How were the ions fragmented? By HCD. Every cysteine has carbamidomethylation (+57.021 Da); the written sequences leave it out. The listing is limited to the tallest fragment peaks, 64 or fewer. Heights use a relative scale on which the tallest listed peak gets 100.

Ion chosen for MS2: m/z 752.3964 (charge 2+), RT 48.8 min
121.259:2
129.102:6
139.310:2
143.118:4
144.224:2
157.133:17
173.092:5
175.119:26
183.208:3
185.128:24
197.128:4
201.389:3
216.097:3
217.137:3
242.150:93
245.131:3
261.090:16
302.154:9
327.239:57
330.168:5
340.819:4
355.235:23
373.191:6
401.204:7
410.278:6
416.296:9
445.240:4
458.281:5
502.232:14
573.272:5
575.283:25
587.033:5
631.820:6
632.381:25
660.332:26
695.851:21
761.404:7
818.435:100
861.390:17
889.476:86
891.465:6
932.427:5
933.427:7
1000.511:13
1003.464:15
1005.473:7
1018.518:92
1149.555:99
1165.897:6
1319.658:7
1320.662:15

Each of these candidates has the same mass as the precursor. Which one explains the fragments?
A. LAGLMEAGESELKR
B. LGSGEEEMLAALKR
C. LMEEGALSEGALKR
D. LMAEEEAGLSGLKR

A
Matches among the b and y ions: 17 for A, 3 for B, 4 for C and 4 for D.

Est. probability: 99%
What each peak is: 818.435 (y7), 1149.555 (y10), 242.150 (b3), 1018.518 (y9), 889.476 (y8), 327.239 (a4), 660.332 (y12^2), 175.119 (y1), 632.381 (y5), 575.283 (y10^2), 185.128 (b2), 355.235 (b4), 695.851 (y13^2), 157.133 (a2), 261.090 (internal ME), 1000.511 (y9-H2O), 416.296 (y3), 302.154 (internal GLM), 401.204 (y7-NH3^2), 761.404 (y6), 1319.658 (y12), 373.191 (internal AGLM), 631.820 (y11^2), 330.168 (internal SEL), 445.240 (y8^2), 217.137 (internal LM-CO), 245.131 (internal LM)